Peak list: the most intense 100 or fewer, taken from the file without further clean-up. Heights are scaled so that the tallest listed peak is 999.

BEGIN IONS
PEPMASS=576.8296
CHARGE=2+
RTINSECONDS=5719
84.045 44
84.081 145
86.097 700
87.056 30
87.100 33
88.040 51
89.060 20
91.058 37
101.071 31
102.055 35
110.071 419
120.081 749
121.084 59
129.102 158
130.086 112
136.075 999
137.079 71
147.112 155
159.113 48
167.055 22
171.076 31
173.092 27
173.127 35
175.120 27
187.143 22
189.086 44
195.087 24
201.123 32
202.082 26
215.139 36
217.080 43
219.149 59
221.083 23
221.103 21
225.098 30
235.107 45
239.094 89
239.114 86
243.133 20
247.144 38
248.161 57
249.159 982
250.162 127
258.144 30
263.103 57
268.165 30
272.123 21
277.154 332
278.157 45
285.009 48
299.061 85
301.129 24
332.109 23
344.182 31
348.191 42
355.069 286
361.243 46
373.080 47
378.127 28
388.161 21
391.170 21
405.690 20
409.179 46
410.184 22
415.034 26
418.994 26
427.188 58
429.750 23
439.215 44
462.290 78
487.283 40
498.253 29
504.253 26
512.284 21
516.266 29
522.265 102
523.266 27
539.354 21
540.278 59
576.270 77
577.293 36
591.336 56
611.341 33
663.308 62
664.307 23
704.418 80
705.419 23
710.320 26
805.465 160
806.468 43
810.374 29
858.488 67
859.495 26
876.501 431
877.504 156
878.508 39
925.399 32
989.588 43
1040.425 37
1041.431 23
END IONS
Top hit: YLATLETLTK [confident, 99%]
Molecular formula: C53H89N11O17
Calculated mass: 1151.6438 Da
Backbone bonds with an ion: 9 of 9
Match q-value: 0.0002
Organism: Homo sapiens
Order not fixed by the main ion series: none
Explained peaks: 147.112 = y1 | 248.161 = y2 | 361.243 = y3 | 462.290 = y4 | 591.336 = y5 | 704.418 = y6 | 805.465 = y7 | 876.501 = y8 | 989.588 = y9 | 277.154 = b2 | 348.191 = b3 | 129.102 = y1-H2O | 130.086 = y1-NH3 | 858.488 = y8-H2O | 429.750 = y8-H2O^2 | 249.159 = a2 | 173.092 = AT internal | 187.143 = TL-CO internal | 215.139 = TL internal | 243.133 = LE internal | 344.182 = TLE internal | 84.045 = immonium E-H2O | 84.081 = immonium K-NH3 | 86.097 = immonium L/I | 102.055 = immonium E | 136.075 = immonium Y | 87.100 = immonium L/I+i | 137.079 = immonium Y+i | 250.162 = a2+i | 278.157 = b2+i | 705.419 = y6+i | 806.468 = y7+i | 859.495 = y8-H2O+i | 877.504 = y8+i | 878.508 = y8+2i

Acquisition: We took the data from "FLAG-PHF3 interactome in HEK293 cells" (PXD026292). Sample species: Homo sapiens. The enzyme used for digestion was trypsin. Run on Q Exactive, fragmented with HCD.